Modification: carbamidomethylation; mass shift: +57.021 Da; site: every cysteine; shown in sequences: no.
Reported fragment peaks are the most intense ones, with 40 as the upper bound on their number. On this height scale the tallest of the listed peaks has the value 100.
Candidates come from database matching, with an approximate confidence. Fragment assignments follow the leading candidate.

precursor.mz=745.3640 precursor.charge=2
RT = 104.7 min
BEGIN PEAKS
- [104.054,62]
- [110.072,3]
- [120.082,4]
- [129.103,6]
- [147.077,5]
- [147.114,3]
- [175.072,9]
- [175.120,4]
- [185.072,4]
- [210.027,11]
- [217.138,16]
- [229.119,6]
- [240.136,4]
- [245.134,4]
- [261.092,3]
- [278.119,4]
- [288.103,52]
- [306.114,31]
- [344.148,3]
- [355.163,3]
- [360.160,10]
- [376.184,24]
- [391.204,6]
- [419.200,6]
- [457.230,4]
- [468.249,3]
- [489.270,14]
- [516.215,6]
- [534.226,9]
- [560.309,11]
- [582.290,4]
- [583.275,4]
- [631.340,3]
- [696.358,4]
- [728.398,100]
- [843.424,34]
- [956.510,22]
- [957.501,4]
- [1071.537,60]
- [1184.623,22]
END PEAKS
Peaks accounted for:
- y1 +K, 147.11
- y4 +GGD, 376.18
- y5 +L, 489.27
- y6 +A, 560.31
- y7 +A, 631.34
- y8 +P, 728.40
- y9 +D, 843.42
- y10 +L, 956.51
- y11 +D, 1071.54
- y12 +I, 1184.62
- b2 +SS, 175.07
- b3 +M, 306.11
- b4 +I, 419.20
- b5 +D, 534.23
- y1-H2O, 129.10
- b3-H2O, 288.10
- b5-H2O, 516.22
- a2, 147.08
- a3, 278.12
- a4, 391.20
- internal-MI-CO, 217.14
- internal-ID, 229.12
- internal-PAA, 240.14
- internal-MI, 245.13
- internal-DLD, 344.15
- internal-DPAA, 355.16
- internal-MID, 360.16
- internal-IDLD, 457.23
- Imm-M, 104.05
Likeliest peptide: SSMIDLDPAALGGDK
Assignment confidence: very strong
Also possible: none
PTMs: none
Molecular formula: C62H104N16O24S
Intensity explained: 92%
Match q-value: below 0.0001
Observed mass: 1488.713 Da

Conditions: The digest was prepared with trypsin. MS used: Q Exactive.